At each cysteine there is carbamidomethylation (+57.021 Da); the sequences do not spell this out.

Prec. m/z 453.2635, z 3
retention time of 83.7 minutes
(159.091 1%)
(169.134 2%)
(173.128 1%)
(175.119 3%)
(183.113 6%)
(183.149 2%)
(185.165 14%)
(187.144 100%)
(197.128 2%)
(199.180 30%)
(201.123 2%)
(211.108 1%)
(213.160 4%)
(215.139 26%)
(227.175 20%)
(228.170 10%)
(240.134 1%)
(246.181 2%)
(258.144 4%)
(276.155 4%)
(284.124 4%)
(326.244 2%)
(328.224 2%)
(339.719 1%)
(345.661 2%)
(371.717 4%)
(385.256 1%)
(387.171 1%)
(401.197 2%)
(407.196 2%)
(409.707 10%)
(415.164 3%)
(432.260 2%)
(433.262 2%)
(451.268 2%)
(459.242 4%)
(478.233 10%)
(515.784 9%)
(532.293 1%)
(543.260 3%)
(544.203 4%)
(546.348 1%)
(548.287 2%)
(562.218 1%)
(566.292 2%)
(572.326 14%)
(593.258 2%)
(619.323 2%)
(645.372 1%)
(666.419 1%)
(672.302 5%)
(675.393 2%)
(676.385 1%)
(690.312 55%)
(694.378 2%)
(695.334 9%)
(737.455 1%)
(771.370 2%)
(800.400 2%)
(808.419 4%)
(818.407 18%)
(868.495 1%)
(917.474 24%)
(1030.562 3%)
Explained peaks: y2 at 276.155, y3 at 407.196, y4 at 478.233, y5 at 593.258, y6 at 690.312, y6²⁺ at 345.661, y7 at 818.407, y7²⁺ at 409.707, y8 at 917.474, y8²⁺ at 459.242, y9 at 1030.562, y9²⁺ at 515.784, y10²⁺ at 572.326, b2 at 215.139, b3 at 328.224, y2-H2O at 258.144, y6-H2O at 672.302, y7-H2O at 800.400, y7-NH3²⁺ at 401.197, b2-H2O at 197.128, b8-NH3²⁺ at 432.260, a2 at 187.144, internal IV-CO at 185.165, internal LI-CO at 199.180, internal IV at 213.160, internal LI at 227.175, internal VK at 228.170, internal PDA at 284.124, internal IIV at 326.244, internal PDAM at 415.164, internal PDAME at 544.203
Leading candidate: TLIIVKPDAMEK (secure, 99%)
PTMs: none
Chemical formula: C61H108N14O18S
Precursor mass error: -0.0 ppm
Matched intensity: 85%
Backbone bonds with an ion: 9 of 11
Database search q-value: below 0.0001
Protein: Nucleoside diphosphate kinase (ndk, O67528)
Residues: 6-17
Protein's organism: Aquifex aeolicus
Order not shown by the fragments: T1-L2, E11-K12

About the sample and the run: The sample analysed here came from Aquifex aeolicus. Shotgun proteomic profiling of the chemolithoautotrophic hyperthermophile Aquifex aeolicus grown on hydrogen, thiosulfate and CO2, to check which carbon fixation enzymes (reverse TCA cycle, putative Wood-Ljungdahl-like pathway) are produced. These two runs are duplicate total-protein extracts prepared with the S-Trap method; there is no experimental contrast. Sample details: strain: VF5; material: cells; medium: SME mineral medium with thiosulfate under H2/CO2; time: late exponential phase; extract: total protein extract (5% SDS), S-Trap digestion. Digested with trypsin. The instrument in this experiment was Q Exactive; ions were fragmented by HCD.